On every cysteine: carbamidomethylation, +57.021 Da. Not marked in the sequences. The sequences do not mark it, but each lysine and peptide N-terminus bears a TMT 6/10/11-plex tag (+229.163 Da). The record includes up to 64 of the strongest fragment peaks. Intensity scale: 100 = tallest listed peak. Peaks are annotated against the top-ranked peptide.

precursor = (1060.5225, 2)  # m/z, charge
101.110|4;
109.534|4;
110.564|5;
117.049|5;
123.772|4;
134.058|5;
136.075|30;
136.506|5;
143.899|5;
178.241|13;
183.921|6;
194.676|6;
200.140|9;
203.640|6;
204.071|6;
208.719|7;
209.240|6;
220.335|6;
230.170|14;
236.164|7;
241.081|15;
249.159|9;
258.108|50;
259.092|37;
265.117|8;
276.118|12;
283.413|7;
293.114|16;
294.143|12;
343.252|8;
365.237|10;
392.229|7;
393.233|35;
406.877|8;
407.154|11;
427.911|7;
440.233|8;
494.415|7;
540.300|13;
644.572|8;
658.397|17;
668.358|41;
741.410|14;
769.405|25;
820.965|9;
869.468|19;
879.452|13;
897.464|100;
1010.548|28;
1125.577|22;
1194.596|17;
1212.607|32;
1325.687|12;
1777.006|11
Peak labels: 276.118 (y2 +QE) | 393.233 (b1 +Y) | 540.300 (b2 +F) | 668.358 (b3 +Q) | 769.405 (b4 +T) | 897.464 (b5 +Q) | 1010.548 (b6 +I) | 1125.577 (b7 +N[Deamidated]) | 1212.607 (b8 +S) | 1325.687 (b9 +L) | 258.108 (y2-H2O) | 259.092 (y2-NH3) | 879.452 (b5-H2O) | 1194.596 (b8-H2O) | 365.237 (a1) | 741.410 (a4) | 869.468 (a5) | 265.117 (int. YE-CO) | 293.114 (int. YE) | 407.154 (int. YEN) | 136.075 (imm. Y) | 230.170 (tag ion)
First choice: YFQTQIN[Deamidated]SLYENIQE - near certain
PTMs: deamidation on N7 | Taxon: Felis catus

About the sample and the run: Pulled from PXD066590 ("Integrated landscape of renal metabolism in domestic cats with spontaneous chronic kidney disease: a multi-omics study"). The sample analysed here came from Felis catus. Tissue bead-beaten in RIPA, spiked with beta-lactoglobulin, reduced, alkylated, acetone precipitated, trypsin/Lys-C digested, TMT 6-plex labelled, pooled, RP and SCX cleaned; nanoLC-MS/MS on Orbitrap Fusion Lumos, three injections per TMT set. The protein sample was treated with trypsin for digestion. The measurements were made on Orbitrap Fusion Lumos.